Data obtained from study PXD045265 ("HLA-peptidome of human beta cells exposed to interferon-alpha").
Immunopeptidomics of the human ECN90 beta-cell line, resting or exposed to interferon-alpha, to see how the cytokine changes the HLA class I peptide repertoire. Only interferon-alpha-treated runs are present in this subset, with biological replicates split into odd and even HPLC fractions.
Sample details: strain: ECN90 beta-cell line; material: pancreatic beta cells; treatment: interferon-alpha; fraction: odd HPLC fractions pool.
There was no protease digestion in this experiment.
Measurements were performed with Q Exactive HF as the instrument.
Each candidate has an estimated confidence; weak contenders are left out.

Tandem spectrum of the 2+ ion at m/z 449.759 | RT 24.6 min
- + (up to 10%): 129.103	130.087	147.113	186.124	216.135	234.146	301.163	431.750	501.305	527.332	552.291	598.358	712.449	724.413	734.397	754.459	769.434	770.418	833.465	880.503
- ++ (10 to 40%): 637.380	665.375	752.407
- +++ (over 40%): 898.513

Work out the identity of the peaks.
147.113 [y1 +K], 234.146 [y2 +S], 501.305 [y5 +PGL], 598.358 [y6 +P], 754.459 [y7 +R], 301.163 [b3 +GSR], 552.291 [b6 +PPG], 665.375 [b7 +L], 752.407 [b8 +S], 129.103 [y1-18], 130.087 [y1-17], 216.135 [y2-18], 734.397 [b8-18], 637.380 [a7], 724.413 [a8], 898.513 [parent]

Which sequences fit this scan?
GSRPPGLSK - 0.99

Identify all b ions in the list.
b3, b6, b7 and b8.

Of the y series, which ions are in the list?
y1, y2, y5, y6 and y7.

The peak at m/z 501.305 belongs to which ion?
Ion y5 is the peak at m/z 501.305: the last 5 residues (PGLSK), charge 1+.

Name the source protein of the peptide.
MAX gene-associated protein (MGA, Q8IWI9), residues 982 to 990.